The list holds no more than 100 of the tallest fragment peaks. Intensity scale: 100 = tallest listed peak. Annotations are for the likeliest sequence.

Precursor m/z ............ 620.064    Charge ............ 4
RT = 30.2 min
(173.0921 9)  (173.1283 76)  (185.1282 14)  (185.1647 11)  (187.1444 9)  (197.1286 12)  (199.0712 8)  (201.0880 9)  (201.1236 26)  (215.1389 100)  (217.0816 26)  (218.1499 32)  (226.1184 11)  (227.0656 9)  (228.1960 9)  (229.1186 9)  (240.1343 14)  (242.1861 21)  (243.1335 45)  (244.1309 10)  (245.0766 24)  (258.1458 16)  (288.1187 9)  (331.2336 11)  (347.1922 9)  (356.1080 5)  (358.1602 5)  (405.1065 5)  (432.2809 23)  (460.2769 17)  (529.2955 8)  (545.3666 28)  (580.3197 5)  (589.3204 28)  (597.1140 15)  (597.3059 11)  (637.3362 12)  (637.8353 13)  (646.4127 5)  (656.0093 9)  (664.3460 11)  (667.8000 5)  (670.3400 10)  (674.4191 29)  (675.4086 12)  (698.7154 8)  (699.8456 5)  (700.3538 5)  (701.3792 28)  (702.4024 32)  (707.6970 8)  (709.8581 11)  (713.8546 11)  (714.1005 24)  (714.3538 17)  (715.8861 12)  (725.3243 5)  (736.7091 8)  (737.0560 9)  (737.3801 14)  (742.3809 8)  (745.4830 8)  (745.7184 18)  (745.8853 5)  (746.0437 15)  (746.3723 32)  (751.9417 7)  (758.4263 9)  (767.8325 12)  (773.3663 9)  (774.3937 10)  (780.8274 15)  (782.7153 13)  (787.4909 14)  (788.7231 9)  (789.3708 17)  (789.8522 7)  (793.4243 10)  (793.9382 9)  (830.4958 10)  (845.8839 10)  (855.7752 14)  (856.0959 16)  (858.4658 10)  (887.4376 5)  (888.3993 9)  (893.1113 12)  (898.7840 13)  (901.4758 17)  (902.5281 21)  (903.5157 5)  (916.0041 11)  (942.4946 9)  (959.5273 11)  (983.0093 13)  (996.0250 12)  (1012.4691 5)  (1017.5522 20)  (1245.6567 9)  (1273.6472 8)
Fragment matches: 201.12 y2-NH3, 215.14 a2, 218.15 y2, 243.13 b2, 331.23 y3, 358.16 b3, 405.11 int DEC[Carbamidomethyl], 432.28 y4, 545.37 y5, 664.35 y17+++, 674.42 y6, 745.72 y19+++, 787.49 y7, 788.72 y20+++, 845.88 b14++, 902.53 y8, 916.00 y16++, 996.03 y17++, 1017.55 y9, 1245.66 y11
Putative peptide: LEDEC[Carbamidomethyl]SELKKDIDDLELTLAK (0.99)
PTMs: carbamidomethylation on C5
Bonds covered: 14 of 20
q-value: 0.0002
Measured neutral mass: 2476.227 Da
Order taken from the database: S6-K10, D11-I12, A20-K21

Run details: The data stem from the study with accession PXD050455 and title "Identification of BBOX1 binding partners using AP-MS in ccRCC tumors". Source organism: Homo sapiens. The sample: material: cell-derived xenograft tumor; extract: HA-agarose immunoprecipitate, tryptic digest. Digestion enzyme: trypsin. Setup: Q Exactive HF, HCD.